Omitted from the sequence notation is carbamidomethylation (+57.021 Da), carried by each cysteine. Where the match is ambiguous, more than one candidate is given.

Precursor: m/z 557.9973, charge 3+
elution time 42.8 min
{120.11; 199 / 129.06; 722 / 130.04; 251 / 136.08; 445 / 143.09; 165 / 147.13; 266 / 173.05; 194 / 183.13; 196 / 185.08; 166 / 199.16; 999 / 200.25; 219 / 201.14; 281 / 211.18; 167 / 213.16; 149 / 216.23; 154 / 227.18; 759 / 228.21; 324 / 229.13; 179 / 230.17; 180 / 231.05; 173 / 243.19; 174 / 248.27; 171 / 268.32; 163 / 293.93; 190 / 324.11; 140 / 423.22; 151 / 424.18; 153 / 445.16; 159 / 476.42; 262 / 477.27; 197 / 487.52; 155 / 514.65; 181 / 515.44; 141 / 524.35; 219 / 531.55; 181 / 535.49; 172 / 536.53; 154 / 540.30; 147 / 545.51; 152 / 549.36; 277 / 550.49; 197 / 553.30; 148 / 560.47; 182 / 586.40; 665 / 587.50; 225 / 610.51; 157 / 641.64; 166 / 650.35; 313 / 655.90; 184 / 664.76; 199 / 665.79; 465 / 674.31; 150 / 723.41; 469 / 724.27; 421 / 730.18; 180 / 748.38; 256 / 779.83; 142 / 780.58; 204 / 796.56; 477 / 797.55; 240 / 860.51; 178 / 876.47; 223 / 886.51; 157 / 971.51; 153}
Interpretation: LLVQVGHEPIPAVATK
Probability: 99%
Lower-ranked matches: none
Modifications: none
Calculated mass: 1670.9719 Da
Intensity explained: 38%
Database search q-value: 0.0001
Source protein: Uncharacterized protein (A0A913YPJ2)
Position in protein: 39-54
Protein's organism: Exaiptasia diaphana
Observed mass: 1670.970 Da
Identified fragments: y1 +K 147.13, y2 +T 248.27, y6 586.40, y6++ 293.93, y8 +PI 796.56, y11++ +GHE 560.47, y14++ +VQV 723.41, b2 +LL 227.18, b5 +VQV 553.30, b8 +GHE 876.47, b9++ +P 487.52, y1-H2O 129.06, y2-H2O 230.17, a2 199.16, y6 13C 587.50, y8 13C 797.55

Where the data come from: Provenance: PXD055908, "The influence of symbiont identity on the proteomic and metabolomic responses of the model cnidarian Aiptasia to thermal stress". This one is from Exaiptasia diaphana. Sample details: material: host tissue fraction (symbionts removed). The proteins had been digested by trypsin. Fragment spectra were generated by HCD and measured on Orbitrap Fusion Lumos. Fragment masses are of low resolution, good to about 0.5 m/z.